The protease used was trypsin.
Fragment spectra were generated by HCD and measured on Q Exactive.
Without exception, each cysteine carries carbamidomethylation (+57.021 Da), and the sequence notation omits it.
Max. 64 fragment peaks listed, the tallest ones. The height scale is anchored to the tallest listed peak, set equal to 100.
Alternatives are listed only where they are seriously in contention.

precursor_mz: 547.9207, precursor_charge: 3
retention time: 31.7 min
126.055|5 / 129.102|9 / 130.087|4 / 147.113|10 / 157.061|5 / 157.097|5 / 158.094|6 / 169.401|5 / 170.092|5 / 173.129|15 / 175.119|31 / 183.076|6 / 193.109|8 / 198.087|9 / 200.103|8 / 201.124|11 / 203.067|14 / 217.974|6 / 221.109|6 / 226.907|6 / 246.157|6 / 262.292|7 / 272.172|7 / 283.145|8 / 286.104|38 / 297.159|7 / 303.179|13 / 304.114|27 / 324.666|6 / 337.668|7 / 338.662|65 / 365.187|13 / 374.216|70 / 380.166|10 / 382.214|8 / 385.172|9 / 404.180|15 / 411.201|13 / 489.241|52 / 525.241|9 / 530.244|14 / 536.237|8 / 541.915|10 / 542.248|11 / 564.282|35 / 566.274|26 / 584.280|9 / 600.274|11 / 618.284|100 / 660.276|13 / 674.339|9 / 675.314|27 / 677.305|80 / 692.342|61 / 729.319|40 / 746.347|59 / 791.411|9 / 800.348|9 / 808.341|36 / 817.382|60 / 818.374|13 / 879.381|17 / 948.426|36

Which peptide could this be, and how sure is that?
{"QSVNHQMAQEDAQR": "confident"}

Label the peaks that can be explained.
175.12 y1, 303.18 y2, 374.22 y3, 489.24 y4, 618.28 y5, 746.35 y6, 817.38 y7, 948.43 y8, 566.27 b5, 158.09 y1-17, 600.27 y5-18, 729.32 y6-17, 800.35 y7-17, 198.09 b2-18, 297.16 b3-18, 411.20 b4-18, 677.31 b6-17, 338.66 b6-18(2+), 808.34 b7-17, 404.18 b7-18(2+), 879.38 b8-17, 541.92 p-18(3+), 542.25 p-17(3+), 200.10 AQ internal, 380.17 NHQ internal

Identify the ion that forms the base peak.
m/z 618.284, ion y5, the last 5 residues (EDAQR), charge 1+.